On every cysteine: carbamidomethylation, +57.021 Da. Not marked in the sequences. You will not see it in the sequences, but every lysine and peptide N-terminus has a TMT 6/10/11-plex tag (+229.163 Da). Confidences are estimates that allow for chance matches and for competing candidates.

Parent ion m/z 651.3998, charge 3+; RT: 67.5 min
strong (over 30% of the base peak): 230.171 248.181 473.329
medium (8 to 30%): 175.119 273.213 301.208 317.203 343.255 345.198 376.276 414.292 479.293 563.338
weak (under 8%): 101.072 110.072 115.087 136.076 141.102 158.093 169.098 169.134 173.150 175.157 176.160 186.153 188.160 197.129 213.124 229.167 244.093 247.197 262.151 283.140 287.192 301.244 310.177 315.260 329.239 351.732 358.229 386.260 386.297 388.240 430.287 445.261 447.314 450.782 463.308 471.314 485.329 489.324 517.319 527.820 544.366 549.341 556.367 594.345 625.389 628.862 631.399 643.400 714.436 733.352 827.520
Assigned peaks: y1 +K (376.28); y2 +P (473.33); y3 +A (544.37); y4 +S (631.40); y6 +PV (827.52); b1 +D (345.20); b2²⁺ +K (351.73); b4²⁺ +PT (450.78); b5²⁺ +G (479.29); b6²⁺ +P (527.82); b7²⁺ +A (563.34); a1 (317.20); internal KPT (556.37); tag ion (230.17)
Candidate sequences:
- DKPTGPAPVSAPK - almost certain
Calculated monoisotopic mass: 1951.1711 Da | Bond coverage: 10 of 12 | From protein: Uncharacterized protein (EMIHUDRAFT_435983, R1EGS2) | Species: Emiliania huxleyi | Observed mass: 1951.178 Da | Order not shown by the fragments: P3-T4, P8-V9

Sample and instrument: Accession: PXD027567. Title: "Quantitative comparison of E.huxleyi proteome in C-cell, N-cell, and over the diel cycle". In terms of species, the sample is from Emiliania huxleyi. Enzymatic digestion was performed using trypsin. MS/MS on Q Exactive HF, fragmentation by HCD.